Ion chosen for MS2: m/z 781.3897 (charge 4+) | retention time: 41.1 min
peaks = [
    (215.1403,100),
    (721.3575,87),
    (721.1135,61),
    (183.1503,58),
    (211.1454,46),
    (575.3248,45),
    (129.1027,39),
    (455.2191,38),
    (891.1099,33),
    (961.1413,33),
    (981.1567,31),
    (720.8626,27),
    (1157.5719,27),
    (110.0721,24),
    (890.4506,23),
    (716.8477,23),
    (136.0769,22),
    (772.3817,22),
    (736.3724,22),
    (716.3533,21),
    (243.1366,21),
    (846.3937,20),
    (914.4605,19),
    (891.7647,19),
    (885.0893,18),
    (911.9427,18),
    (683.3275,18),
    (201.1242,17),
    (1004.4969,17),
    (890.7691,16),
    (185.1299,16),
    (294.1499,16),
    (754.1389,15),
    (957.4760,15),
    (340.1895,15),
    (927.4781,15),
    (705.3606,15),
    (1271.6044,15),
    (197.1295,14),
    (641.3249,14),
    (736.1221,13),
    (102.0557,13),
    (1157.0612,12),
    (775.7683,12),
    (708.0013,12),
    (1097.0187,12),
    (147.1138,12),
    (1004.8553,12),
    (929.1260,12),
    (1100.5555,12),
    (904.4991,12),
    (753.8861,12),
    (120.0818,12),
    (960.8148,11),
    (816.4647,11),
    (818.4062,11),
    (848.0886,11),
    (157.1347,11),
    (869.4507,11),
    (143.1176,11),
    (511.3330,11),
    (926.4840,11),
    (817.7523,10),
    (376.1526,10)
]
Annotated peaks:
147.1138 → y1
294.1499 → y2
575.3248 → y5
816.4647 → y8
720.8626 → y14^2
911.9427 → y17^2
641.3249 → y18^3
1157.0612 → y21^2
890.7691 → y24^3
960.8148 → y26^3
243.1366 → b2
340.1895 → b3
129.1027 → y1-H2O
102.0557 → a1
215.1403 → a2
455.2191 → internal PLED
683.3275 → internal PLEDID
110.0721 → imm(H)
136.0769 → imm(Y)
891.1099 → y24^3 M+1
961.1413 → y26^3 M+1
1157.5719 → y21^2 M+1
Candidates:
#1 EIPLEDIDYIVMNHVEGDHSGALPALM[+15.9949]K - very likely
Molecular formula: C137H216N34O45S2
Precursor mass error: +6.3 ppm
Bond coverage: 11 of 27
Neutral mass: 3121.530 Da
Order not shown by the fragments: E1-I2, E5-I7, D8-I10, M12-H14, V15-S20, G21-L23, P24-L26

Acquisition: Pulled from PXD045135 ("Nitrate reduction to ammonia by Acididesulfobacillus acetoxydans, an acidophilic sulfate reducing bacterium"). The sample under study is from Acididesulfobacillus acetoxydans. The digesting enzyme was trypsin. Fragmentation by HCD; spectra measured on Orbitrap Exploris 480.